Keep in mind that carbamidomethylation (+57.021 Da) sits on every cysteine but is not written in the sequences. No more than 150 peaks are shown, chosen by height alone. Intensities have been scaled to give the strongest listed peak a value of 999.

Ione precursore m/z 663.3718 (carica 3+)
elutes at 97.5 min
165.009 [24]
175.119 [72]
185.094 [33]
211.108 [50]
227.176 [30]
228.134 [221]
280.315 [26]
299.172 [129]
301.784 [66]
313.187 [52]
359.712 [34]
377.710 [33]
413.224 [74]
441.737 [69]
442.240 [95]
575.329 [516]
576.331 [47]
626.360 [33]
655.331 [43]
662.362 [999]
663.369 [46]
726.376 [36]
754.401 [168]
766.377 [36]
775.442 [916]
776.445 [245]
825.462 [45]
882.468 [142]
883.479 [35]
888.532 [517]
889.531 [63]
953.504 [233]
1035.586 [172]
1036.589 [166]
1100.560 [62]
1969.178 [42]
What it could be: {"VQAIAAAEAGAFLISPFVGR": 0.99}
Modifications: none | Calculated mass: 1987.0891 Da | Share of listed intensity explained: 71% | Cleavages seen: 10 of 19 | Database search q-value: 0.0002 | Stretches of unproven order: V1-Q2, I4-E8, I14-S15, P16-G19
Peak annotations: y1 = 175.119; internal SP = 185.094; b2-NH3 = 211.108; internal LI = 227.176; b2 = 228.134; b3 = 299.172; internal QAI = 313.187; y5 = 575.329; y5 isotope = 576.331; precursor 3+ = 663.369; b8 = 754.401; y7 = 775.442; y7 isotope = 776.445; b9 = 825.462; b10 = 882.468; b10 isotope = 883.479; y8 = 888.532; y8 isotope = 889.531; b11 = 953.504; y9 = 1035.586; y9 isotope = 1036.589; b12 = 1100.560

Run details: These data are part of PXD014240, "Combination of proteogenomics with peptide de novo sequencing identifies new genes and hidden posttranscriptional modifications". Taxonomy: Sordaria macrospora. Experimental condition: strain: R19027 (wild type); genotype: wild type; genome: PRJNA391581; material: mycelium; time: 7 days; medium: BMM liquid medium; method: trypsin digestion, pH 8. Proteins were cut into peptides with trypsin.